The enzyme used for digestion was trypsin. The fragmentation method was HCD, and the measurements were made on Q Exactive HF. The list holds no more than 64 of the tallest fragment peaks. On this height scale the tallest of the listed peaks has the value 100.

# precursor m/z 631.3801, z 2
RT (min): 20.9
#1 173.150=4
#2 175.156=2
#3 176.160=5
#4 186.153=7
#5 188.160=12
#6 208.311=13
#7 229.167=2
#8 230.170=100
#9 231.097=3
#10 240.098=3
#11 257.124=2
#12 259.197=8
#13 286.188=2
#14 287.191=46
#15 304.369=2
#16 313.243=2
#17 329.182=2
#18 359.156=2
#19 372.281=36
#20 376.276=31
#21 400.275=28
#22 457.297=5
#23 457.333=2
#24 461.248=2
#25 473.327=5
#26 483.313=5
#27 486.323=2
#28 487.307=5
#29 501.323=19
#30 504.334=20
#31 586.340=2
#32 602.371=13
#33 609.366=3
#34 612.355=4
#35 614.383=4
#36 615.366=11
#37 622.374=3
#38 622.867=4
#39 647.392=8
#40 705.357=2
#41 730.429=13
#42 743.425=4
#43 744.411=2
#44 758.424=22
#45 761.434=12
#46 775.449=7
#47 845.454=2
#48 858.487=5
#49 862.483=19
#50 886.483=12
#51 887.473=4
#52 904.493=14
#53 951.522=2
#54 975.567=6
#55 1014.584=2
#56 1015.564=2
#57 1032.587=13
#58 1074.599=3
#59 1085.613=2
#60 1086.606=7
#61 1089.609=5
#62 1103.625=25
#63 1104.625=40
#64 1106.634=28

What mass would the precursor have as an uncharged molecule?
(m/z − 1.00728) × 2 = 1260.746 Da.

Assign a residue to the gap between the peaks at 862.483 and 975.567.
Observed 113.084, residue mass 113.084, matched to leucine or isoleucine (L/I).

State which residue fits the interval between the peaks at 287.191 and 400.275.
A gap of 113.084 fits leucine or isoleucine (L/I), residue mass 113.084.

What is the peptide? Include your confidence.
[+229.1629]-GITEQQK[+229.1629] [confident, 98%]

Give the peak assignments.
230.170 -> cleaved tag, 231.097 -> internal TE, 257.124 -> internal QQ, 259.197 -> a1, 287.191 -> b1, 359.156 -> internal TEQ, 372.281 -> a2, 376.276 -> y1, 400.275 -> b2, 473.327 -> a3, 483.313 -> b3-H2O, 486.323 -> y2-H2O, 487.307 -> y2-NH3, 501.323 -> b3, 504.334 -> y2, 612.355 -> b4-H2O, 614.383 -> y3-H2O, 615.366 -> y3-NH3, 622.374 -> prec-H2O 2+, 622.867 -> prec-NH3 2+, 730.429 -> a5, 743.425 -> y4-H2O, 744.411 -> y4-NH3, 758.424 -> b5, 761.434 -> y4, 845.454 -> y5-NH3, 858.487 -> a6, 862.483 -> y5, 886.483 -> b6, 975.567 -> y6

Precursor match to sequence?
Calculated m/z: 631.3794; error: +1.0 ppm.